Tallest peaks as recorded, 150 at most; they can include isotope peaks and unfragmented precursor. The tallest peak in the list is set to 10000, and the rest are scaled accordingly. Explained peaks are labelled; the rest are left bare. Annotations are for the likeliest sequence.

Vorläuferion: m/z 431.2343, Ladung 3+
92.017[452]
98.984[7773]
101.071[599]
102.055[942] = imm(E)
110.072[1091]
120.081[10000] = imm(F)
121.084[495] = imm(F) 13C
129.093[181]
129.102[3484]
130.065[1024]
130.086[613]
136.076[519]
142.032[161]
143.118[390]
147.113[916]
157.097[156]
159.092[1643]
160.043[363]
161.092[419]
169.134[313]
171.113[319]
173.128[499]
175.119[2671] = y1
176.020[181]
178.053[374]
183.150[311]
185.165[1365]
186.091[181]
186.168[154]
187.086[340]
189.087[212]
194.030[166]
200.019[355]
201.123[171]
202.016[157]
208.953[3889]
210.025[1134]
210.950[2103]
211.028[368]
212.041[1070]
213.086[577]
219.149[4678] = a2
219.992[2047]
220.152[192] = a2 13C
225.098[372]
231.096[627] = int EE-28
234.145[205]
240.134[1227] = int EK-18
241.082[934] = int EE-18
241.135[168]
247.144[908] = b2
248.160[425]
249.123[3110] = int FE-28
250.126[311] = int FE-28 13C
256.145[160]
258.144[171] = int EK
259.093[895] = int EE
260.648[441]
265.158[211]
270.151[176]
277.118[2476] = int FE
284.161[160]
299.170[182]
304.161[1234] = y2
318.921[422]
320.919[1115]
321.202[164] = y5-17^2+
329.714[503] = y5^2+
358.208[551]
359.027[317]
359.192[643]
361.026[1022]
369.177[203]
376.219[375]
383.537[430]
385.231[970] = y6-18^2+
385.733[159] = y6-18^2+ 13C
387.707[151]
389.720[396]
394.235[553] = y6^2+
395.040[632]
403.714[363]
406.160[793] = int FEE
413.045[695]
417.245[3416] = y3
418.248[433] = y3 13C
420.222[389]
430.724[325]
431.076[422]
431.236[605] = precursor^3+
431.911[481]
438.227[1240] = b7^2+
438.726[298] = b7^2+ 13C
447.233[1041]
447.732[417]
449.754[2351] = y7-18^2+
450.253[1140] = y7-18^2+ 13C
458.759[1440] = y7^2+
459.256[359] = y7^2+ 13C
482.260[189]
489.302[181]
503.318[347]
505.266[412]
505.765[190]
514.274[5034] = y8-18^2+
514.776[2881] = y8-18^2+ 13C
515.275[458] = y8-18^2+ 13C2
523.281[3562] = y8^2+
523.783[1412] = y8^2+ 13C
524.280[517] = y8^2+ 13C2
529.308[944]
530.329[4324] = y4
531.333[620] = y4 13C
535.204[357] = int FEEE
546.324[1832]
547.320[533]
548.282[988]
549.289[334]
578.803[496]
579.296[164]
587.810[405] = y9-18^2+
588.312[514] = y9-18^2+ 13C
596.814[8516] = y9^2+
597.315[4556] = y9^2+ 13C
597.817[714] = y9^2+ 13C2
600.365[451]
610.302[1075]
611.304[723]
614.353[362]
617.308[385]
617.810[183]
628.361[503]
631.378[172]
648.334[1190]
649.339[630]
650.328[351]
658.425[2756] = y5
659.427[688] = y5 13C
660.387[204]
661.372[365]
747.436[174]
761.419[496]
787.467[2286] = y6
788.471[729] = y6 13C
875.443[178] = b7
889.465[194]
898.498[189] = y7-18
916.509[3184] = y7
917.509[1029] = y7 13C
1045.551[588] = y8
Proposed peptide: VFEEEKLLER [99%]
Elemental formula: C58H94N14O19
Monoisotopic mass: 1290.6820 Da
Precursor error: -0.7 ppm
Bonds covered: 9 of 9
Protein: 5-aminovalerate aminotransferase DavT (davT, Q9I6M4)
Taxon: Pseudomonas aeruginosa
Measured neutral mass: 1290.681 Da

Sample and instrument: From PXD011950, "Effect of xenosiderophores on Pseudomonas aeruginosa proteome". Organism: Pseudomonas aeruginosa PAO1. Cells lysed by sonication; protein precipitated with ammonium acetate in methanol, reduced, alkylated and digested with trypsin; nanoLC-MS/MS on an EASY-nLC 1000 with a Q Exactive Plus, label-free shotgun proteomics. Conditions of this sample: strain: PAO1; material: cell lysate; medium: iron-starvation medium. The protease used was trypsin.